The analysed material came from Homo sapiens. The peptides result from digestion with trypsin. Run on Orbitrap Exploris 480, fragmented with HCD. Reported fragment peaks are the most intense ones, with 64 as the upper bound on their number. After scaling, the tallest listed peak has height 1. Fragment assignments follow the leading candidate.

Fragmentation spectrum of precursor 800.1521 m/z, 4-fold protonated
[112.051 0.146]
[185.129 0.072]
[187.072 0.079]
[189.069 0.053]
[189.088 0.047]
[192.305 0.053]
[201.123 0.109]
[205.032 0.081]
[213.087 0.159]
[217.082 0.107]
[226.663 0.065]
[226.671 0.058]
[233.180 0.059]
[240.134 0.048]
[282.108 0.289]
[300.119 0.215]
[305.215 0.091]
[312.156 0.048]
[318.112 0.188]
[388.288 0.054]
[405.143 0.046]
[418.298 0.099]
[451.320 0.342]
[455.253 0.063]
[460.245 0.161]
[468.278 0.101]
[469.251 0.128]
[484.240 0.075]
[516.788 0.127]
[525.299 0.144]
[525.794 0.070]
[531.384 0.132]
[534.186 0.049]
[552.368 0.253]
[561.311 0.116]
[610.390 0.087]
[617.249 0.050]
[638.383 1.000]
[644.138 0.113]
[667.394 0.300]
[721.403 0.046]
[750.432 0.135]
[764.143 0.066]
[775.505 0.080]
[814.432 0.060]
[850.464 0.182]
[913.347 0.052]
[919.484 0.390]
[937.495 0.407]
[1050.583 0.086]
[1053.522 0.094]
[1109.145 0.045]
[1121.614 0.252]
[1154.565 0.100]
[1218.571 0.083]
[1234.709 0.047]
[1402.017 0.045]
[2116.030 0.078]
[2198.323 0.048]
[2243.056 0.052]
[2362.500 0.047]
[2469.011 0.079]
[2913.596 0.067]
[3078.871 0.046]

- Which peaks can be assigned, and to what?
  y1+ +K(tmtpro) = 451.32, y2+ +T = 552.37, y3+ +D = 667.39, y4+ +M(ox) = 814.43, y8+ = 1218.57, b1+ +(tmtpro)-Y = 468.28, b2+ +G = 525.30, b3+ +L = 638.38, b5+ +PD = 850.46, b6+ +S = 937.50, b7+ +L = 1050.58, b8+ +A = 1121.61, b9+ +I = 1234.71, y4-CH4SO+ = 750.43, y7-CH4SO+ = 1053.52, y8-CH4SO+ = 1154.57, b6-H2O+ = 919.48, a3+ = 610.39, internal LA = 185.13, internal GE = 187.07, internal MG = 189.07, internal SE-CO = 189.09, internal SL = 201.12, internal PD = 213.09, internal SE = 217.08, internal PDS-H2O = 282.11, internal PDS = 300.12, internal EMG = 318.11, internal SEMG = 405.14, internal PDSLA = 484.24, intact tag = 305.22

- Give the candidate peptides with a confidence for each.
  (tmtpro)-YGLPDSLAILSEMGEVTDGMM(ox)DTK(tmtpro)
Chance of being right: 95%

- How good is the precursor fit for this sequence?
  By calculation the m/z is 800.1532, which means an error of -1.4 ppm.